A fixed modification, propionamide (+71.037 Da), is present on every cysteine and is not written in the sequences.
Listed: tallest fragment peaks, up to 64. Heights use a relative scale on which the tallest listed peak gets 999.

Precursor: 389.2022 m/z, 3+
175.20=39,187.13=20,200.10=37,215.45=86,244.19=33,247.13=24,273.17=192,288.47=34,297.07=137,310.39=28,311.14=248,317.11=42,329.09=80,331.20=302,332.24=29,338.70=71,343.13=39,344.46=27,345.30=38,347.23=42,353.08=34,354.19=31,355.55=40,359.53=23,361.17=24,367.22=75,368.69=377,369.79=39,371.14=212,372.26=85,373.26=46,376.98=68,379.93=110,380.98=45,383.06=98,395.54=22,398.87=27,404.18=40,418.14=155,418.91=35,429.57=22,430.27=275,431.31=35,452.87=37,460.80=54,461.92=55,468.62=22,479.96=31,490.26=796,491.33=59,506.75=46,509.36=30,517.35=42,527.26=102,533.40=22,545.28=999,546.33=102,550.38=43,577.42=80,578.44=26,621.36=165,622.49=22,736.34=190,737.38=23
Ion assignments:
244.19 → y2
331.20 → y3
430.27 → y4
545.28 → y5
273.17 → y5++
338.70 → y6++
343.13 → b3
490.26 → b4
621.36 → b5
311.14 → b5++
736.34 → b6
368.69 → b6++
418.14 → b7++
527.26 → y5-H2O
431.31 → y4 13C
491.33 → b4 13C
546.33 → y5 13C
622.49 → b5 13C
737.38 → b6 13C
Interpretation: KVDFMDVSPK - 0.99
Elemental formula: C52H84N12O16S | Monoisotopic mass: 1164.5849 Da | Mass error: -0.1 ppm | Explained intensity: 65% | Backbone bonds with an ion: 6 of 9

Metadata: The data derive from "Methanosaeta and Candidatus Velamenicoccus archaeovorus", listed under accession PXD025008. Conditions of this sample: run type: fraction series; organism: Methanosaeta and Candidatus Velamenicoccus archaeovorus (enrichment culture); material: cells; medium: methanogenic medium with limonene as carbon source; extract: 10 000 S pellet (10kS cells); fraction: gel slice 02. Cleavage enzyme: trypsin. The spectra come from LTQ Orbitrap Velos, and fragmentation was by CID. Fragment m/z values are accurate only to about 0.5.